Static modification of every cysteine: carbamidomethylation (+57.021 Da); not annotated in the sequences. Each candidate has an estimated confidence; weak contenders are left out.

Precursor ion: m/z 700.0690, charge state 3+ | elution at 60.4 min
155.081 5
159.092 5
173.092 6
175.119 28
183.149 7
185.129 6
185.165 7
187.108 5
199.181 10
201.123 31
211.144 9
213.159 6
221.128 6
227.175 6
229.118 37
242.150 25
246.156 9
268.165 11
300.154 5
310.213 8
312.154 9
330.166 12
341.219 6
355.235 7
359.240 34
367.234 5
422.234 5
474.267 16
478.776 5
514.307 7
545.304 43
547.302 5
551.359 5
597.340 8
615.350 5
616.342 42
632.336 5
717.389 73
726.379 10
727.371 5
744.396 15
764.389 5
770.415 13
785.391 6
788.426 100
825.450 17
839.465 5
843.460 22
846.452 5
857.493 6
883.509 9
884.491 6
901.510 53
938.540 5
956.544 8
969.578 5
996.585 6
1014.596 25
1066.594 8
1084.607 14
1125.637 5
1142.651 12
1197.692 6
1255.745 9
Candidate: VETFGPLVLQLLATAADLAR (high)
Modifications: none
Calculated monoisotopic mass: 2097.1834 Da
Precursor mass error: +0.8 ppm
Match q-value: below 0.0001
Protein match: Phosphotransferase (FRAAL3559, Q0RJV8)
Position in protein: 325-344
Observed mass: 2097.185 Da
Fragment ions:
- internal GP, 155.081
- internal AT, 173.092
- y1, 175.119
- internal PL-CO, 183.149
- internal LA, 185.129
- internal LV-CO, 185.165
- internal LL-CO, 199.181
- a2, 201.123
- internal PL, 211.144
- internal LV, 213.159
- internal LL, 227.175
- b2, 229.118
- internal LQ, 242.150
- y2, 246.156
- internal GPL, 268.165
- internal ADL, 300.154
- internal PLV, 310.213
- b3-H2O, 312.154
- b3, 330.166
- internal VLQ, 341.219
- internal LQL, 355.235
- y3, 359.240
- internal GPLV, 367.234
- y4, 474.267
- y5, 545.304
- internal PLVLQ, 551.359
- y6, 616.342
- y7, 717.389
- b7-H2O, 726.379
- b7, 744.396
- y8-H2O, 770.415
- y8, 788.426
- b8-H2O, 825.450
- b8, 843.460
- y9-NH3, 884.491
- y9, 901.510
- b9-H2O, 938.540
- b9, 956.544
- y10-H2O, 996.585
- y10, 1014.596
- b10-H2O, 1066.594
- b10, 1084.607
- y11-NH3, 1125.637
- y11, 1142.651
- b11, 1197.692
- y12, 1255.745

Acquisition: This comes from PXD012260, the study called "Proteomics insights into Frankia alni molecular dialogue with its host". Sampled organism(s): Frankia alni ACN14a. Sample details: strain: ACN14a. The proteins underwent trypsin digestion. Run on Q Exactive.